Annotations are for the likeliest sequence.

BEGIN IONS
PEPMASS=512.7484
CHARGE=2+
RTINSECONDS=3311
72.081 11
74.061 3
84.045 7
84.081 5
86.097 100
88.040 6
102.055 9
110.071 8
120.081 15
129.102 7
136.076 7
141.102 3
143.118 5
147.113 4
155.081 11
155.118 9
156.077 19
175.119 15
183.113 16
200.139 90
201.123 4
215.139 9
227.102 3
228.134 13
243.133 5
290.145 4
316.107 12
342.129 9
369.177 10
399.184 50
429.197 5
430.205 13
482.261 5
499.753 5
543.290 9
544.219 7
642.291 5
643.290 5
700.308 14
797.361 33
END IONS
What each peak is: 156.077 y1 +H; 316.107 y2 +C[+57.0215]; 544.219 y4 +DL; 643.290 y5 +V; 700.308 y6 +G; 797.361 y7 +P; 399.184 y7++; 228.134 b2 +NL; 200.139 a2; 155.081 PG internal; 369.177 PGVD internal; 482.261 PGVDL internal; 642.291 PGVDLC[+57.0215] internal; 72.081 immonium V; 86.097 immonium L/I; 88.040 immonium D; 110.071 immonium H
Leading candidate: NLPGVDLC[+57.0215]H, 50% or NIPGVDLC[+57.0215]H, 50%
Precursor neutral mass: 1023.482 Da

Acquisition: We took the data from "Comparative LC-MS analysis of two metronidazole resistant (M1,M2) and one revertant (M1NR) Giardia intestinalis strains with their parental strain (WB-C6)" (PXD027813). The sample under study is from Giardia lamblia ATCC 50803. Sample conditions: material: trophozoite cells; medium: TYI-S-33; strain: WB-C6; genotype: parental, metronidazole sensitive. Protease used: trypsin. Note that the data were acquired on Q Exactive Plus with HCD fragmentation.